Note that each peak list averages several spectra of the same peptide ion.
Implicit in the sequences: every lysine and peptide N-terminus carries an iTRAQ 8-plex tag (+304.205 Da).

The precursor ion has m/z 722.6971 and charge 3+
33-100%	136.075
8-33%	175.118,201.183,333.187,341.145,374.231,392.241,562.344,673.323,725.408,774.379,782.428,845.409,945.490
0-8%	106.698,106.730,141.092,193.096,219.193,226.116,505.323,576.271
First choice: SLGYGYVNYATPQDASR
Estimated probability: 0.99
Competing matches: none found
PTMs: only the fixed ones; Formula: C89[13C]7H144N25[15N]O31; Intensity explained: 86%; Backbone bonds with an ion: 12 of 16; Protein's organism: Arabidopsis thaliana; Stretches of unproven order: V7-Y9, Q13-D14, A15-S16
Fragment ions: imm(Y) (136.08), y(1) (175.12), PQ internal (226.12), y(3) (333.19), PQD internal (341.15), b(1) (392.24), b(2) (505.32), b(3) (562.34), y(5) (576.27), y(6) (673.32), b(4) (725.41), y(7) (774.38), b(5) (782.43), y(8) (845.41), b(6) (945.49)

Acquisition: The sample was taken from Arabidopsis thaliana. Fragmentation method: HCD.